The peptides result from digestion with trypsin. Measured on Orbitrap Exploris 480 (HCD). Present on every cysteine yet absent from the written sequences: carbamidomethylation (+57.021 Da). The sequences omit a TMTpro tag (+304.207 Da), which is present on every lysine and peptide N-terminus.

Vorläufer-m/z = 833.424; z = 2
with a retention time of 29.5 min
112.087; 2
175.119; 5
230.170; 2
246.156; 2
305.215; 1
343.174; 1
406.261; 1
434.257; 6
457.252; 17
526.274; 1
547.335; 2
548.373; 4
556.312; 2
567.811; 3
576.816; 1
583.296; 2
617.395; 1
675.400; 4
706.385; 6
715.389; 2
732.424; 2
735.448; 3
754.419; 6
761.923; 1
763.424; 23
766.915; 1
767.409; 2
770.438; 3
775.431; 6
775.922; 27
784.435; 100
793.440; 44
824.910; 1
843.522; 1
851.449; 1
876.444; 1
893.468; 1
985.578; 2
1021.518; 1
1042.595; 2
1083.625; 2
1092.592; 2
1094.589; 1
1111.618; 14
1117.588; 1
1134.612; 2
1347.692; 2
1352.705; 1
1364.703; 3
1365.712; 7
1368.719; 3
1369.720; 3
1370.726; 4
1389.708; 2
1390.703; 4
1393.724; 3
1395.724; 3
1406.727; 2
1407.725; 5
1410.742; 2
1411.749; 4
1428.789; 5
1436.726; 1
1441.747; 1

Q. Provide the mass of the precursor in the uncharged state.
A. Subtract 1.00728 from the m/z and multiply the result by 2: 1664.833 Da.

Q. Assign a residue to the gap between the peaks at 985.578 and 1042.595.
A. For a gap of 57.017, the match is glycine (G), with residue mass 57.021.

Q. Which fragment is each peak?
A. {"y(1) +R": 175.12, "y(2) +A": 246.16, "y(4) +PN": 457.25, "b(1) +E": 434.26, "b(3) +LQ": 675.40, "b(4) +G": 732.42, "b(6) +PR": 985.58, "b(7) +G": 1042.60, "y(3)-NH3": 343.17, "y(5)-H3PO4": 526.27, "y(6)-H3PO4": 583.30, "y(9)-H3PO4": 893.47, "y(11)-H3PO4": 1134.61, "y(11)-H3PO4²⁺": 567.81, "b(4)-NH3": 715.39, "b(8)-H3PO4": 1111.62, "b(8)-H3PO4²⁺": 556.31, "a(1)": 406.26, "precursor-H3PO4²⁺": 784.44, "precursor-NH3²⁺": 824.91, "imm R-NH3": 112.09, "intact tag": 305.22}

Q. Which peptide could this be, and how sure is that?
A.
1. ELQGPRGS[+79.9663]PNAR: secure

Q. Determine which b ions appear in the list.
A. b1, b3, b4, b6 and b7.

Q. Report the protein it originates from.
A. Nucleolin (NCL, P19338), residues 556 to 567.

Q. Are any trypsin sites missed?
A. The enzyme failed to cut after R6, giving a count of 1.